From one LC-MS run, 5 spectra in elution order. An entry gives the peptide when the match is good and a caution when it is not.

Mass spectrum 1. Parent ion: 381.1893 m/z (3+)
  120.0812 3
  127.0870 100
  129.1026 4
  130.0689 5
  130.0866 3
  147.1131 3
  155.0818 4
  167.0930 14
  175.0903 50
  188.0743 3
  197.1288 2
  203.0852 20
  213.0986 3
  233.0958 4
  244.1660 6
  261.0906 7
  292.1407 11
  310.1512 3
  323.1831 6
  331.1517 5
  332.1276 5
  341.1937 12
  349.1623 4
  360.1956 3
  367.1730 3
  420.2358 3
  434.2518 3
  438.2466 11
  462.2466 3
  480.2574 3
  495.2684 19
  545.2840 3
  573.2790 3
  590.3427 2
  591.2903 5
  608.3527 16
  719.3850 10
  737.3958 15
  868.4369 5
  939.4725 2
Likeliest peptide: AMAMELGPH(cam)K (0.90)
Molecular formula: C48H80N14O14S2; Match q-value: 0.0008
Assigned peaks: GP-CO internal = 127.0870; y(1)-H2O+ = 129.1026; y(1)-NH3+ = 130.0866; y(1)+ = 147.1131; GP internal = 155.0818; a(2)+ = 175.0903; b(2)+ = 203.0852; ME-CO internal = 233.0958; ME internal = 261.0906; PH(cam) internal = 292.1407; y(2)-H2O+ = 323.1831; AME internal = 332.1276; y(2)+ = 341.1937; GPH(cam) internal = 349.1623; y(6)-H2O++ = 360.1956; y(3)-H2O+ = 420.2358; y(3)+ = 438.2466; LGPH(cam) internal = 462.2466; y(4)+ = 495.2684; y(5)+ = 608.3527; y(6)-H2O+ = 719.3850; y(6)+ = 737.3958; y(7)+ = 868.4369; y(8)+ = 939.4725

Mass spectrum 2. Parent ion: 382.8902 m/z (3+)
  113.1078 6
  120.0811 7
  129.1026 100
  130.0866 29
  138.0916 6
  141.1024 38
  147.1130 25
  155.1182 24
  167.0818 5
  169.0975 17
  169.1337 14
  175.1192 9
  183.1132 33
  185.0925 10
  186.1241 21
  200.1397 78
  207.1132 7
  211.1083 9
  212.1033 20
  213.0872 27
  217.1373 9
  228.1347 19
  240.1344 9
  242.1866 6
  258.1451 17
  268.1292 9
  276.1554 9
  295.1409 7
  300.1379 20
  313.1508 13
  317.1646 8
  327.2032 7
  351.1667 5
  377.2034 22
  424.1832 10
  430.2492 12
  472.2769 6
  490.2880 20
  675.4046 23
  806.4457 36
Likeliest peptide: INIMK(cam)LTEK (0.75)
Assigned peaks: y(1)-H2O+ = 129.1026; y(1)-NH3+ = 130.0866; y(1)+ = 147.1130; a(2)+ = 200.1397; b(2)-NH3+ = 211.1083; b(2)+ = 228.1347; y(2)-H2O+ = 258.1451; y(2)+ = 276.1554; y(3)+ = 377.2034; IMK(cam) internal = 430.2492; y(4)-H2O+ = 472.2769; y(4)+ = 490.2880; y(5)+ = 675.4046; y(6)+ = 806.4457

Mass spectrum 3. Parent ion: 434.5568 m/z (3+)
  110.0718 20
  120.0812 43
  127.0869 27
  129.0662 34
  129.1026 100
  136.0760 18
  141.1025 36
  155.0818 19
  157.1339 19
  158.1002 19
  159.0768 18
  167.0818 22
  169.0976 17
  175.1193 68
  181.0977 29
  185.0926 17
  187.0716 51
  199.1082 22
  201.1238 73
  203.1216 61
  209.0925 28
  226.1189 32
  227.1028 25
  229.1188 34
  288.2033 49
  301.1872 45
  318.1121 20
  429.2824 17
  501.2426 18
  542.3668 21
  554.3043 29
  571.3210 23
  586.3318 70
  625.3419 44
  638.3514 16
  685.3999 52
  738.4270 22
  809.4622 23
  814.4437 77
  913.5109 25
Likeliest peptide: AGEMVEVLT(-h2o)SQR (0.50) or AGEMVEVLTS(-h2o)QR (0.35)
Positional isomers that this scan does not fully resolve.
Assigned peaks (best match): b(2)+ = 129.0662; y(1)+ = 175.1193; GEM internal = 318.1121; y(5)+ = 586.3318; y(6)+ = 685.3999; y(7)+ = 814.4437; y(8)+ = 913.5109

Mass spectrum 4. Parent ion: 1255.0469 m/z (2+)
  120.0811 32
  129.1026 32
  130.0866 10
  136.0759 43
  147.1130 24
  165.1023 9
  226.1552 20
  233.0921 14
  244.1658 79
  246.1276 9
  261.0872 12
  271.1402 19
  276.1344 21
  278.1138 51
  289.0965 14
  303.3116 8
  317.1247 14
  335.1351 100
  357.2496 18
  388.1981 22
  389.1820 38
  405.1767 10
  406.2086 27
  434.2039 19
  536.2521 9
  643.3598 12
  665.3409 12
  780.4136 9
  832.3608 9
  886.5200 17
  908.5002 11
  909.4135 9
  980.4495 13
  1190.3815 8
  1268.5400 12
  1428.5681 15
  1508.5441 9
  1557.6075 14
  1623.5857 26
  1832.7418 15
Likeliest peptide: YNGVFQEC(cam)C(cam)QAEDKGAC(cam)LLPK and a sodium ion in place of a proton (+21.982 Da), position not fixed by the fragments (0.40)
Assigned peaks: immonium F = 120.0811; y(1)-H2O+ = 129.1026; y(1)-NH3+ = 130.0866; immonium Y = 136.0759; y(1)+ = 147.1130; y(2)-H2O+ = 226.1552; y(2)+ = 244.1658; b(2)-NH3+ = 261.0872; NGV internal = 271.1402; FQ internal = 276.1344; b(2)+ = 278.1138; C(cam)Q internal = 289.0965; b(3)-H2O+ = 317.1247; b(3)+ = 335.1351; y(3)+ = 357.2496; a(4)+ = 406.2086; b(4)+ = 434.2039; y(12)++ = 665.3409; y(8)+ = 886.5200; b(12)+ = 1508.5441; b(13)+ = 1623.5857

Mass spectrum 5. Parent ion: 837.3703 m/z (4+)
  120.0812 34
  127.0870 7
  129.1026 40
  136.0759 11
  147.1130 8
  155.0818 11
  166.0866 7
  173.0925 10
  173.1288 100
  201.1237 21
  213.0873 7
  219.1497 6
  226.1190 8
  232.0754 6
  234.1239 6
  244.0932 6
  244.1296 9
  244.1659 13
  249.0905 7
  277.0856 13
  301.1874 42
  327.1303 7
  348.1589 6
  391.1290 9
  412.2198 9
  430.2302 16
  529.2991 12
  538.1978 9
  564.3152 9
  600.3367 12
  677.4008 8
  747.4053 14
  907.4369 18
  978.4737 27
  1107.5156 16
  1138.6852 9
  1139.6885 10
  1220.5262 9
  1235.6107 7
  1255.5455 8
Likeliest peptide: TVM(ox)ENFVAFVDKC(cam)C(cam)AADDKEAC(cam)FAVEGPK with a sodium ion in place of a proton (+21.982 Da); the site is not settled (0.90)
Assigned peaks: immonium F = 120.0812; GP-CO internal = 127.0870; y(1)-H2O+ = 129.1026; y(1)+ = 147.1130; GP internal = 155.0818; a(2)+ = 173.1288; b(2)+ = 201.1237; C(cam)A internal = 232.0754; EN internal = 244.0932; DK internal = 244.1296; y(2)+ = 244.1659; M(ox)E-CO internal = 249.0905; M(ox)E internal = 277.0856; y(3)+ = 301.1874; b(3)+ = 348.1589; M(ox)EN internal = 391.1290; y(4)-H2O+ = 412.2198; y(4)+ = 430.2302; y(5)+ = 529.2991; M(ox)ENF internal = 538.1978; y(6)+ = 600.3367; y(7)+ = 747.4053; y(8)+ = 907.4369; y(9)+ = 978.4737; y(10)+ = 1107.5156; b(21)++ = 1220.5262; y(11)+ = 1235.6107; y(22)++ = 1255.5455

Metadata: Organism(s): Mus musculus. Conditions of this sample: strain: C57BL/6J; material: isolated lung alveolar type 2 cells; genotype: Sftpc I73T knock-in with Emc3 deletion in AT2 cells (I73T/CreERT;Emc3 flox/flox). The peptides result from digestion with trypsin. The peptide ions were fragmented by HCD; the mass spectrometer was Q Exactive HF.